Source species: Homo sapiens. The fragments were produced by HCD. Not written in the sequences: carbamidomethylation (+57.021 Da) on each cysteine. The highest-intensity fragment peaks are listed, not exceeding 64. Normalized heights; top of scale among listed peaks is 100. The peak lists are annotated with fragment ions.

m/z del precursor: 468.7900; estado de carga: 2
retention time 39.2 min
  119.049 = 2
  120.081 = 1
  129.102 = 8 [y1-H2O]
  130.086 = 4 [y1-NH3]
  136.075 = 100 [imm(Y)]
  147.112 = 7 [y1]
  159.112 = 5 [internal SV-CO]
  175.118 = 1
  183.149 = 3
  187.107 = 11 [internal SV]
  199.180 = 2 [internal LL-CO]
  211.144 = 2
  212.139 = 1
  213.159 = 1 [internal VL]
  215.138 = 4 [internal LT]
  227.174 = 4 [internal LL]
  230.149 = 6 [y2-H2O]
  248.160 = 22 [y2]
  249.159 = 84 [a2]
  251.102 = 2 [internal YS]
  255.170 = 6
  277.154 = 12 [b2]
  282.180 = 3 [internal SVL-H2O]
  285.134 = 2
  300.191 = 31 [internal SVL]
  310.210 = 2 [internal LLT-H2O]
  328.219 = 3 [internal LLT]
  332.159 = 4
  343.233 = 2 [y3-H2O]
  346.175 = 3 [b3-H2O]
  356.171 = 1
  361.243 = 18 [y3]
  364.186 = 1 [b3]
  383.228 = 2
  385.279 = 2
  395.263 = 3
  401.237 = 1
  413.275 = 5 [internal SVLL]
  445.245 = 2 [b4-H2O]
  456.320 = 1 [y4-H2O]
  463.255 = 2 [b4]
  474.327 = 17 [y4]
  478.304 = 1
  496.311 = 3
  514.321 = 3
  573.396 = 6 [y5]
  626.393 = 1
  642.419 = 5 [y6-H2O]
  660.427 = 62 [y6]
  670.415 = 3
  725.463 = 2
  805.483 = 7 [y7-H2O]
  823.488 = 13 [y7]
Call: LYSVLLTK (almost certain)
PTMs: none | Molecular formula: C45H77N9O12 | Share of listed intensity explained: 91% | From protein: Ubiquitin carboxyl-terminal hydrolase MINDY-3 (MINDY3, Q9H8M7) | Taxon: Homo sapiens | Measured neutral mass: 935.565 Da